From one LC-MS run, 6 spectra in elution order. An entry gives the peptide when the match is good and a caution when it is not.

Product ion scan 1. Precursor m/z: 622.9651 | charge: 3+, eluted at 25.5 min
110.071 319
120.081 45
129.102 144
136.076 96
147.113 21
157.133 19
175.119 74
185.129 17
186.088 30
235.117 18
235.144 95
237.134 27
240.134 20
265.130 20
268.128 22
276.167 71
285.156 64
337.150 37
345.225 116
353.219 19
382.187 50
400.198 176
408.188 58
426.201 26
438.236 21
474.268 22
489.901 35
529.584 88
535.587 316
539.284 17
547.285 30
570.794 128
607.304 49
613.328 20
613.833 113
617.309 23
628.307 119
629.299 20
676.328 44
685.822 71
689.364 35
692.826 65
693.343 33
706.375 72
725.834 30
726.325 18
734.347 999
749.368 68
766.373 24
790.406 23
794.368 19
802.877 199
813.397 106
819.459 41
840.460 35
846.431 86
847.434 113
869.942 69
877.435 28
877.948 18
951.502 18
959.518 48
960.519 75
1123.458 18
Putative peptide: YVHPDDFARYEEVAR
P(correct): 0.99
Precursor mass error: +2.0 ppm
Identified fragments: Imm-H at 110.071, Imm-F at 120.081, Imm-Y at 136.076, y1+ at 175.119, internal HP at 235.117, a2+ at 235.144, internal VH at 237.134, y3+ at 345.225, b3-H2O+ at 382.187, b3+ at 400.198, y4+ at 474.268, y12+++ at 489.901, y13+++ at 535.587, y9++ at 570.794, y10++ at 628.307, y11++ at 685.822, y12-NH3++ at 725.834, y12++ at 734.347, y6+ at 766.373, y13-NH3++ at 794.368, y13++ at 802.877

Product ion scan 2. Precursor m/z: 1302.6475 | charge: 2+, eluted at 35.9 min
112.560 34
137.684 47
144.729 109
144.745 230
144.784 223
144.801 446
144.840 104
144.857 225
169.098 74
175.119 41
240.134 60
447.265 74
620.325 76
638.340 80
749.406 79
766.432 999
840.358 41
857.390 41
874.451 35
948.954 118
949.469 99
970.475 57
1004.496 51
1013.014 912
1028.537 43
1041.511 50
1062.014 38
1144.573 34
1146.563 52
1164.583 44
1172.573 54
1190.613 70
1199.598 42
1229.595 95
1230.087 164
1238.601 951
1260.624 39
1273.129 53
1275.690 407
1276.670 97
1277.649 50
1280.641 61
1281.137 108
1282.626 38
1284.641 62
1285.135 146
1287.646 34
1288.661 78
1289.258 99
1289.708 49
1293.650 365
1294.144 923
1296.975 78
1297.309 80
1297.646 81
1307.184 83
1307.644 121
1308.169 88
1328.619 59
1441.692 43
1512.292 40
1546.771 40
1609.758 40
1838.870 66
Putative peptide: LFGFDYNIAGTEIGGPADYRGSRK
P(correct): 0.90
Precursor mass error: +1.4 ppm
Identified fragments: internal PA at 169.098, y4+ at 447.265, y6-NH3+ at 749.406, y6+ at 766.432, b7-NH3+ at 840.358, b7+ at 857.390, y17++ at 874.451, b8+ at 970.475, y19-NH3++ at 1004.496, y19++ at 1013.014, b9+ at 1041.511, y20-NH3++ at 1062.014, y11-NH3+ at 1146.563, y22++ at 1172.573, b23++ at 1229.595, b23++ 13C at 1230.087, y12+ at 1276.670, prec-H2O++ at 1293.650, prec-NH3++ at 1294.144, b12+ at 1328.619, b13+ at 1441.692, y15-NH3+ at 1546.771, b18+ at 1838.870

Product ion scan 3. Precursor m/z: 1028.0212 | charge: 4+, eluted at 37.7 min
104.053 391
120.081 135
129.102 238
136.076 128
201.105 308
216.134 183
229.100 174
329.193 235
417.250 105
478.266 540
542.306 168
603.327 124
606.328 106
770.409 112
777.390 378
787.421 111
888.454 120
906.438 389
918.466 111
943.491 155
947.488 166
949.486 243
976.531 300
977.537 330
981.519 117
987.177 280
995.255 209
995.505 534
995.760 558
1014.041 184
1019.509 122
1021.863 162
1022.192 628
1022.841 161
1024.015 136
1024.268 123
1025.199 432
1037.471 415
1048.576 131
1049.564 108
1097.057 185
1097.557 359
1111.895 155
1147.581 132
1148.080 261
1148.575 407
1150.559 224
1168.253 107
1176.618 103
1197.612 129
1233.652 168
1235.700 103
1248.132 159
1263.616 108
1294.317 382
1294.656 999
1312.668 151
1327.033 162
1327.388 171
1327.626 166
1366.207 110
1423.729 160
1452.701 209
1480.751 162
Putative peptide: MPPEQLKFHEELMRRYGVSSFPSVLLMEGNGAPYAK
P(correct): 0.60
Identified fragments: Imm-M at 104.053, Imm-F at 120.081, y1-H2O+ at 129.102, Imm-Y at 136.076, a2+ at 201.105, b2+ at 229.100, y4+ at 478.266, y6+ at 606.328, y8+ at 777.390, y9+ at 906.438, b24+++ at 949.486, b25+++ at 987.177, y35++++ at 995.255, y35++++ 13C at 995.505, y35++++ 13C2 at 995.760, y10+ at 1037.471, y11+ at 1150.559, y12+ at 1263.616, y34+++ at 1294.317, y34+++ 13C at 1294.656, b24++ at 1423.729
Likely also present: EISKETVTPYFIEYFGQAPTHVAAAPGR, 3+, precursor 1027.19. Ions: y3+ at 329.193, y6+ at 542.306, b7+ at 787.421, y10+ at 976.531

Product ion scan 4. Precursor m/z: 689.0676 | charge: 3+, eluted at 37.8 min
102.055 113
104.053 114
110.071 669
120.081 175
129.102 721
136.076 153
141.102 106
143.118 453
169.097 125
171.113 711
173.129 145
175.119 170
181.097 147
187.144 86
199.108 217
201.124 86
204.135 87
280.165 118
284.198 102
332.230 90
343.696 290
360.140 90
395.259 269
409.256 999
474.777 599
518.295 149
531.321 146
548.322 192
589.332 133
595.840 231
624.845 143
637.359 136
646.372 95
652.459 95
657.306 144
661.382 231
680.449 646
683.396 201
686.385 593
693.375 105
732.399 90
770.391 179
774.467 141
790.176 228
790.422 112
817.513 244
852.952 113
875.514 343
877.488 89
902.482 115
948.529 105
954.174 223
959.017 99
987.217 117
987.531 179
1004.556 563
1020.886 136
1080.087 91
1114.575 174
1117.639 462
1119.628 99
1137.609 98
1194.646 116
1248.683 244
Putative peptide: TIRIPVHMIETINKLMR
P(correct): 0.99
Precursor mass error: +5.3 ppm
Identified fragments: Imm-E at 102.055, Imm-M at 104.053, Imm-H at 110.071, y1+ at 175.119, a2+ at 187.144, b7++ at 409.256, b8++ at 474.777, b9++ at 531.321, b10++ at 595.840, y10++ at 624.845, b11-H2O++ at 637.359, y5+ at 661.382, b6+ at 680.449, prec-NH3+++ at 683.396, y11++ at 693.375, y6+ at 774.467, b7+ at 817.513, y7+ at 875.514, y8-NH3+ at 987.531, y8+ at 1004.556, y9+ at 1117.639, y10+ at 1248.683

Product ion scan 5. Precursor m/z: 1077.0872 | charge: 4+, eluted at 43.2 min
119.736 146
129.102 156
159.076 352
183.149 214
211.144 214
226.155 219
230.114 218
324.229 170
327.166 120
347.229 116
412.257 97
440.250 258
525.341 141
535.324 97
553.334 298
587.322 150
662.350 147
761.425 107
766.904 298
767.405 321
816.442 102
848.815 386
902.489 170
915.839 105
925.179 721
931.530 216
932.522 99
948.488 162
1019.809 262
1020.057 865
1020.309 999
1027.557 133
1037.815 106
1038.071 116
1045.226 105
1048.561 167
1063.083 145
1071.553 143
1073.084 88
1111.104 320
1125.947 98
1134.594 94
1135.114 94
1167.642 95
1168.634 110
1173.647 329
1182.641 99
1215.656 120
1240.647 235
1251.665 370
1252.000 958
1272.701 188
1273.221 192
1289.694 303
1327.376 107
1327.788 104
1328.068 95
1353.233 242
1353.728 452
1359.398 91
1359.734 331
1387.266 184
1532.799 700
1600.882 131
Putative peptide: TGAPILPLFRTNYGVPKPDKNKEHVPFDEIGIVWESIK
P(correct): 0.90
Precursor mass error: +4.6 ppm
Identified fragments: y1-H2O+ at 129.102, b2+ at 159.076, b3+ at 230.114, internal PIL at 324.229, b4+ at 327.166, y3+ at 347.229, a5+ at 412.257, b5+ at 440.250, a6+ at 525.341, b6-H2O+ at 535.324, b6+ at 553.334, y10++ at 587.322, y5+ at 662.350, y6+ at 761.425, y13++ at 766.904, y13++ 13C at 767.405, y14++ at 816.442, y23+++ at 902.489, b25+++ at 925.179, y8+ at 931.530, y35++++ at 1019.809, y35++++ 13C at 1020.057, y35++++ 13C2 at 1020.309, y19++ at 1134.594, y10+ at 1173.647, y21++ at 1240.647, y32+++ at 1251.665, y32+++ 13C at 1252.000, y23++ at 1353.233, y23++ 13C at 1353.728, y35+++ at 1359.398, y35+++ 13C at 1359.734, b25++ at 1387.266, y13+ at 1532.799, b15+ at 1600.882

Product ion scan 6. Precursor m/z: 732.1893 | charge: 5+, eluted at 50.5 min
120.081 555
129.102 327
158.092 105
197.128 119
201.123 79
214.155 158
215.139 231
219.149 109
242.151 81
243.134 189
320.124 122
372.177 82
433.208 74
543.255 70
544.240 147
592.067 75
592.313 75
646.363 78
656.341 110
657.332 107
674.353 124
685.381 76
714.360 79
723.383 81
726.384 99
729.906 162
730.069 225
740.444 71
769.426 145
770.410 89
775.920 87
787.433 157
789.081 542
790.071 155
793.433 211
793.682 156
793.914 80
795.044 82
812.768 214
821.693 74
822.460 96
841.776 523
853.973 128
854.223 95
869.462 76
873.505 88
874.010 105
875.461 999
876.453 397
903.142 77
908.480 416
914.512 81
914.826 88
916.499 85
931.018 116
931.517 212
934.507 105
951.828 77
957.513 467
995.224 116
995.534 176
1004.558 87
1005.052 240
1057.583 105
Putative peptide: QIGFDIIFVTSAPTDDEGRDLLRALGVPMREPK
P(correct): 0.90
Precursor mass error: +1.9 ppm
Identified fragments: Imm-F at 120.081, y1-H2O+ at 129.102, internal VP at 197.128, internal VT at 201.123, a2+ at 214.155, b2+ at 242.151, internal GFD at 320.124, internal IGFD at 433.208, b5-H2O+ at 543.255, b5-NH3+ at 544.240, y17+++ at 646.363, b6-H2O+ at 656.341, b6-NH3+ at 657.332, b6+ at 674.353, y13++ at 740.444, b7-H2O+ at 769.426, b7-NH3+ at 770.410, b7+ at 787.433, y21+++ at 789.081, y22+++ at 812.768, y23+++ at 841.776, y24+++ at 875.461, y25+++ at 908.480, b8-H2O+ at 916.499, b8+ at 934.507, y26+++ at 957.513

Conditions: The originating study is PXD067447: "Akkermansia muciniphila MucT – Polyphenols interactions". Species: Akkermansia muciniphila ATCC BAA-835. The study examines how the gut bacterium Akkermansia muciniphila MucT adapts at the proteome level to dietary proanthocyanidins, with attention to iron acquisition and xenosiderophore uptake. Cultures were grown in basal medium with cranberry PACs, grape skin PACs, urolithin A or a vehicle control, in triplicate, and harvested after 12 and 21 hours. Sample conditions: strain: MucT (ATCC BAA-835); material: cells; medium: basal medium; treatment: vehicle control; time: 12 h. Proteins were subjected to digestion with trypsin. Data were collected with HCD fragmentation on Orbitrap Exploris 480.